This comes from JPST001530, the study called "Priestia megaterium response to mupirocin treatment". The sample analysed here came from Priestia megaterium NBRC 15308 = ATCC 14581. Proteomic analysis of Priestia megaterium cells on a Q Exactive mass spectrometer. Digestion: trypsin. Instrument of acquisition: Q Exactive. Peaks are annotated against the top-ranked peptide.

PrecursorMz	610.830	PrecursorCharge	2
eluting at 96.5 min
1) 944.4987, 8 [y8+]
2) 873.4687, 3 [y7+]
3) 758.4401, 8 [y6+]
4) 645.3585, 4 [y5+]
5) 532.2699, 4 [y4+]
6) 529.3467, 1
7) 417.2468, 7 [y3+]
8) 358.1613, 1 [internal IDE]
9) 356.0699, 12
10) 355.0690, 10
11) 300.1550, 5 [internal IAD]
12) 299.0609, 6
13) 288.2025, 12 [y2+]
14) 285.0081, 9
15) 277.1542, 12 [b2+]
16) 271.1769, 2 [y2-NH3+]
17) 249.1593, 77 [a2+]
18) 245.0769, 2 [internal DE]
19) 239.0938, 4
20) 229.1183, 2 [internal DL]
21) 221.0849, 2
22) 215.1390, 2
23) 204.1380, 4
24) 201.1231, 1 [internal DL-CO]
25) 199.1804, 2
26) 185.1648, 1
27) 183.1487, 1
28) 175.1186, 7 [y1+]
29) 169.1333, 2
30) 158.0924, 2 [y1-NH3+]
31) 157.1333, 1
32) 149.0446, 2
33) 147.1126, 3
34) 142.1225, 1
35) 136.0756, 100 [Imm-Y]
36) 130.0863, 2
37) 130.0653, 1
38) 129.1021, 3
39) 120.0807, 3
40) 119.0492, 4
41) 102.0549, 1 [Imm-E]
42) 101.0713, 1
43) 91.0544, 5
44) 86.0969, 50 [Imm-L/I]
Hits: {"YIADLIDELR": "secure, 99%"}
Modified residues: none
Chemical formula: C55H89N13O18
Calculated mass: 1219.6449 Da
Matched intensity: 79%
Backbone bonds with an ion: 8 of 9
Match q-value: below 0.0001
Protein match: Uncharacterized protein (BG04_3774, A0A0B6AVS7)
Position in protein: 40-49
Protein's organism: Priestia megaterium
Neutral mass: 1219.645 Da